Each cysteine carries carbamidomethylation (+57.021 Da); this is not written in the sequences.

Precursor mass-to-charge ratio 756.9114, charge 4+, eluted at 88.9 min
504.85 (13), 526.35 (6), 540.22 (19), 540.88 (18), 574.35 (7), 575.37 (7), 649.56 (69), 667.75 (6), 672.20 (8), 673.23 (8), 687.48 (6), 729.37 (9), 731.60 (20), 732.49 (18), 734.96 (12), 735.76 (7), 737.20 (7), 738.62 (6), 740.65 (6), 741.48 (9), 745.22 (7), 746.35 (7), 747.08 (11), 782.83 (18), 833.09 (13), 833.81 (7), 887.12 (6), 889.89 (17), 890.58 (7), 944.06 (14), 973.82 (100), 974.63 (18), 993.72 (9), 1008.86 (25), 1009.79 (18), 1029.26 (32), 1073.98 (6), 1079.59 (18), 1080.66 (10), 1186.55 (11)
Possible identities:
1) RLYLGEFEAPAITALDAVQQLAHASALR - 0.90
Matched intensity: 54%; Bonds covered: 7 of 27; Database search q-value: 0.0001; Protein match: Uncharacterized protein (Tb05.1P6.850, Q57ZP1); Residues: 383-410; Organism: Trypanosoma brucei; Measured neutral mass: 3023.616 Da
Fragment annotation:
y14++ 747.08
y15++ 782.83
y16++ 833.09
y19++ 973.82
y19+++ 649.56
y20+++ 673.23
y21++ 1073.98
b8++ 504.85
b9+ 1079.59
b9++ 540.22
b13++ 731.60
b22++ 1186.55
y17++ or b25+++ 889.89
b9+ 13C 1080.66

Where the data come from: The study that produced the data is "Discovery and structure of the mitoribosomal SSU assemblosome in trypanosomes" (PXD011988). The sample comes from Trypanosoma brucei brucei TREU927. Digestion: trypsin. Tandem mass spectra were obtained on LTQ Orbitrap Elite. Fragment m/z values are accurate only to about 0.5.